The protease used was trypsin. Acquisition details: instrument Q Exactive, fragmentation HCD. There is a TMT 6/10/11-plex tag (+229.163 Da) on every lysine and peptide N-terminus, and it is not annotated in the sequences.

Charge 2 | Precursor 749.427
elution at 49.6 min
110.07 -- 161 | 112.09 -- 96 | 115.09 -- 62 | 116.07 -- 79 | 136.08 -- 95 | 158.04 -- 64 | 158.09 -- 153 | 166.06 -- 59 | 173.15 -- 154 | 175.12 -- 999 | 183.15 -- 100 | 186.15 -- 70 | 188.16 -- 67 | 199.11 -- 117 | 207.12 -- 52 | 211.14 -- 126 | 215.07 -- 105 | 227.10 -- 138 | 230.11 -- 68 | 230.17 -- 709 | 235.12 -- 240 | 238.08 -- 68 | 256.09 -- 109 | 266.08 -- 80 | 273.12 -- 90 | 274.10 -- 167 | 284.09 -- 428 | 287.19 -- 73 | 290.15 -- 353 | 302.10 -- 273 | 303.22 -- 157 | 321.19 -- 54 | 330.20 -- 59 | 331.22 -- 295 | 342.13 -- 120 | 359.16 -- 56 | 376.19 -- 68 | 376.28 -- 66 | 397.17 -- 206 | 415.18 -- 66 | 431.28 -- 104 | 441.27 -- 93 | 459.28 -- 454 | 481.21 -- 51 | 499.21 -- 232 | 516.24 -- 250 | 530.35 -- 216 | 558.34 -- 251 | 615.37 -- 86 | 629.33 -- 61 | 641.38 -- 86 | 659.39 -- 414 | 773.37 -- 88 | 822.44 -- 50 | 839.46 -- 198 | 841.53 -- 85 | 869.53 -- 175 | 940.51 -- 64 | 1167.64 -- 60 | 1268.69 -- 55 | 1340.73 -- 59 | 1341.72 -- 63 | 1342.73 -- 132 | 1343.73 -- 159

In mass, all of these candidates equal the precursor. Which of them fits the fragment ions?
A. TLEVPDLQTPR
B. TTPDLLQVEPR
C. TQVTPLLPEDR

C
In terms of matched b and y ions, the counts are 3 for A, 3 for B and 12 for C.

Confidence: firm
Explained peaks:
112.09,imm(R-NH3)
158.09,y1-NH3
175.12,y1
183.15,int(PL-CO)
199.11,int(TP)
211.14,int(PL)
227.10,int(PE)
230.17,intact tag
273.12,y2-NH3
290.15,y2
303.22,a1
331.22,b1
342.13,int(PED)
431.28,a2
441.27,b2-H2O
459.28,b2
499.21,y4-NH3
516.24,y4
530.35,a3
558.34,b3
629.33,y5
641.38,b4-H2O
659.39,b4
822.44,y7-NH3
839.46,y7
841.53,a6
869.53,b6
940.51,y8
1167.64,y10